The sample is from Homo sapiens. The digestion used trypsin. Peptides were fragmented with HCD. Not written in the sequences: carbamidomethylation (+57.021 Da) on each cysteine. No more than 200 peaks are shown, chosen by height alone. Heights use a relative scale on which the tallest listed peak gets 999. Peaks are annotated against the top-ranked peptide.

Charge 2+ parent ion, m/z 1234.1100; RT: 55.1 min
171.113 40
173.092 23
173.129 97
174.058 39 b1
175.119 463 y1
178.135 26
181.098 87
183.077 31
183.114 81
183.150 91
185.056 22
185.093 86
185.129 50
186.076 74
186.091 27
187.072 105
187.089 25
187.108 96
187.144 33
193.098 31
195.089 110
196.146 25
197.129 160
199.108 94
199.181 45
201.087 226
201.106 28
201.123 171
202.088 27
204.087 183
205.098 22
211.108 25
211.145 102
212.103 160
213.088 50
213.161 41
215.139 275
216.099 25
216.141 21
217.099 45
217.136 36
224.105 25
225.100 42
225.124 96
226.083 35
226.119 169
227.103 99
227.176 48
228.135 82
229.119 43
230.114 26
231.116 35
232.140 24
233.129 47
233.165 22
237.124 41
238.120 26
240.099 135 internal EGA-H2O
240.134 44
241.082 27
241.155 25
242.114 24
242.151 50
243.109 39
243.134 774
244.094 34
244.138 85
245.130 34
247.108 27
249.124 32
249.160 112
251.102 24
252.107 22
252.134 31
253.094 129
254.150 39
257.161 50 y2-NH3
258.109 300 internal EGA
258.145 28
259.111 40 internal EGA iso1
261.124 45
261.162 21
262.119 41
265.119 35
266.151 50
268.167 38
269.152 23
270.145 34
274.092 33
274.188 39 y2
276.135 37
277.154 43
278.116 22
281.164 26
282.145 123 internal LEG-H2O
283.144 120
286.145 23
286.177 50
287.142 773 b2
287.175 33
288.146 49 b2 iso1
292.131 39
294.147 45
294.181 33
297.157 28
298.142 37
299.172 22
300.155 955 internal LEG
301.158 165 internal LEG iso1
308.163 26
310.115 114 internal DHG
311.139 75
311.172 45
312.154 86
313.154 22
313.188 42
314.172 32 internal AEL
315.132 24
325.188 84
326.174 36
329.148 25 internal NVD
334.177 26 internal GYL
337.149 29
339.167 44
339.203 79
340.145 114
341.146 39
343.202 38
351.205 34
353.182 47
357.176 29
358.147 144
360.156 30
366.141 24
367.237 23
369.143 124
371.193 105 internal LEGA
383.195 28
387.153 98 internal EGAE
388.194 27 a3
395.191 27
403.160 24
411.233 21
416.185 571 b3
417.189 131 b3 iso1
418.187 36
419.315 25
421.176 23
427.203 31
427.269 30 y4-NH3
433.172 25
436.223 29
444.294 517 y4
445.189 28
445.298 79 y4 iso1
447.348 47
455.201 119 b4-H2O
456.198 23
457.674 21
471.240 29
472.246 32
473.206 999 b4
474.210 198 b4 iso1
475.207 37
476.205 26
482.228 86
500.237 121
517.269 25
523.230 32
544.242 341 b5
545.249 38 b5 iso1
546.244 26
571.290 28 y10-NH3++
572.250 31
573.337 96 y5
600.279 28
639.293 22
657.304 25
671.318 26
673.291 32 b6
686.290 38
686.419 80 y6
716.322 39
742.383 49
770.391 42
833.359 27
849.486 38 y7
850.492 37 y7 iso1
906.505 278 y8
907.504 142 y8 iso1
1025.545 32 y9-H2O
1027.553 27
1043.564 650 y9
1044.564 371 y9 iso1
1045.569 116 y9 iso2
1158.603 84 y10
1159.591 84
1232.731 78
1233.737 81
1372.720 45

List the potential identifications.
(ac)-MLEGAELYFNVDHGYLEGLVR
Certainty: very likely, 90%

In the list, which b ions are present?
b1, b2, b3, b4, b5 and b6.

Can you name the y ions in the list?
y1, y2, y4, y5, y6, y7, y8, y9 and y10.

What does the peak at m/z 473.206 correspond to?
The ion b4 accounts for m/z 473.206: the first 4 residues (MLEG), charge 1+.

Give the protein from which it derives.
V-type proton ATPase subunit d 2 (ATP6V0D2, Q8N8Y2), residues 1 to 21.